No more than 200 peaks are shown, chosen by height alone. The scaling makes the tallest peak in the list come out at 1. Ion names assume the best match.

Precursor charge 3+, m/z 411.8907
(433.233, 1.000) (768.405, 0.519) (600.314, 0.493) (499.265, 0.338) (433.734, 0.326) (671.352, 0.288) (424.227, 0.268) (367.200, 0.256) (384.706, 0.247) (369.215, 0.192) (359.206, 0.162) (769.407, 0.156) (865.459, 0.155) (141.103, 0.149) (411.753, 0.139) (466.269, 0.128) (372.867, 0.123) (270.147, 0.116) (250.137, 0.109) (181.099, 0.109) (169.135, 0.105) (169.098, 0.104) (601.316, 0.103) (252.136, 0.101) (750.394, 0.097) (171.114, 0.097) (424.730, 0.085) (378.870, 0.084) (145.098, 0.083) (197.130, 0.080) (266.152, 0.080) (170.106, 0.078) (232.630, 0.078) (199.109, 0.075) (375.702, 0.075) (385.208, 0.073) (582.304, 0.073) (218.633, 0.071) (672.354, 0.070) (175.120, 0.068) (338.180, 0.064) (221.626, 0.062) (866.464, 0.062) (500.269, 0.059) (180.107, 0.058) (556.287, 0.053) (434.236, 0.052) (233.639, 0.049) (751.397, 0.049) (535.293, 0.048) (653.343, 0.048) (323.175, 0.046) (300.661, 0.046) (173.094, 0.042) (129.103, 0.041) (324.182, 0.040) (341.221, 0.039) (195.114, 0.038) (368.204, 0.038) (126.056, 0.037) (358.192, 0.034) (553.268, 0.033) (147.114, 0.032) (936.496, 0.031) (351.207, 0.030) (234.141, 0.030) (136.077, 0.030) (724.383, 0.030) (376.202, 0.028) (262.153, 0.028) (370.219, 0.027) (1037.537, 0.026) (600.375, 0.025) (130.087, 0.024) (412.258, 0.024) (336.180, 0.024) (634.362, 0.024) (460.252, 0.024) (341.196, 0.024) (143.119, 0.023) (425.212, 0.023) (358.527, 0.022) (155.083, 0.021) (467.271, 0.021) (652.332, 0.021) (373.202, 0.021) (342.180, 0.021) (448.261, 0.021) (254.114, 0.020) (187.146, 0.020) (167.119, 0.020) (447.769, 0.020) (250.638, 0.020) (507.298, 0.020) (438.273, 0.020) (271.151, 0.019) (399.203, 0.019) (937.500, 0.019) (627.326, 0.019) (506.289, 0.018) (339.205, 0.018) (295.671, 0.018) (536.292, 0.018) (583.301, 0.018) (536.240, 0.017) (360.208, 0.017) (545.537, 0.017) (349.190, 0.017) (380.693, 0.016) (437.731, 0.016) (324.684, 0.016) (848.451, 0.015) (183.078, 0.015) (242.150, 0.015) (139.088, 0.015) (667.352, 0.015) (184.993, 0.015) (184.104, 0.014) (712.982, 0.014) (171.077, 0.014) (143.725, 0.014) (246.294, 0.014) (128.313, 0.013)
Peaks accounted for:
* 175.120 = y1
* 262.153 = y2
* 359.206 = y3
* 180.107 = y3^2
* 221.626 = y4^2
* 499.265 = y5
* 250.137 = y5^2
* 600.314 = y6
* 300.661 = y6^2
* 671.352 = y7
* 336.180 = y7^2
* 768.405 = y8
* 384.706 = y8^2
* 865.459 = y9
* 433.233 = y9^2
* 936.496 = y10
* 1037.537 = y11
* 378.870 = y12^3
* 197.130 = b2
* 369.215 = b4
* 466.269 = b5
* 634.362 = b7
* 341.196 = y3-H2O
* 342.180 = y3-NH3
* 582.304 = y6-H2O
* 653.343 = y7-H2O
* 750.394 = y8-H2O
* 375.702 = y8-H2O^2
* 351.207 = b4-H2O
* 448.261 = b5-H2O
* 169.135 = a2
* 341.221 = a4
* 438.273 = a5
* 141.103 = int. AP-CO
* 145.098 = int. TA-CO
* 155.083 = int. TA-H2O
* 167.119 = int. PP-CO
* 169.098 = int. AP
* 171.114 = int. PT-CO
* 173.094 = int. TA
* 181.099 = int. T(-h2o)P
* 195.114 = int. PP
* 199.109 = int. PT
* 252.136 = int. PTA-H2O
* 266.152 = int. APP
* 270.147 = int. PTA
* 367.200 = int. PTAP
* 535.293 = int. PTAPPA
* 250.638 = y5^2 13C
* 271.151 = int. PTA 13C
* 360.208 = y3 13C
* 368.204 = int. PTAP 13C
* 370.219 = b4 13C
* 376.202 = y8-H2O^2 13C
* 385.208 = y8^2 13C
* 433.734 = y9^2 13C
* 434.236 = y9^2 13C2
* 467.271 = b5 13C
* 500.269 = y5 13C
* 536.292 = int. PTAPPA 13C
* 601.316 = y6 13C
* 672.354 = y7 13C
* 751.397 = y8-H2O 13C
* 769.407 = y8 13C
* 866.464 = y9 13C
* 937.500 = y10 13C
Interpretation: VPTAPPATGT(-h2o)PSR (85%)
Precursor mass error: -0.9 ppm; Bond coverage: 12 of 12; Species: Trichoplusia ni; Precursor neutral mass: 1232.650 Da; Order taken from the database: none

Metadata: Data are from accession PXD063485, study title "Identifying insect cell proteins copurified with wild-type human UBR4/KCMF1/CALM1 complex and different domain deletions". The origin of the sample is Trichoplusia ni. Sample details: strain: High Five cells; material: purified recombinant human UBR4/KCMF1/CALM1 complex with copurified insect proteins; extract: HisTrap affinity and size-exclusion purification. Proteins were digested with trypsin. Instrument: Orbitrap Exploris 480, HCD.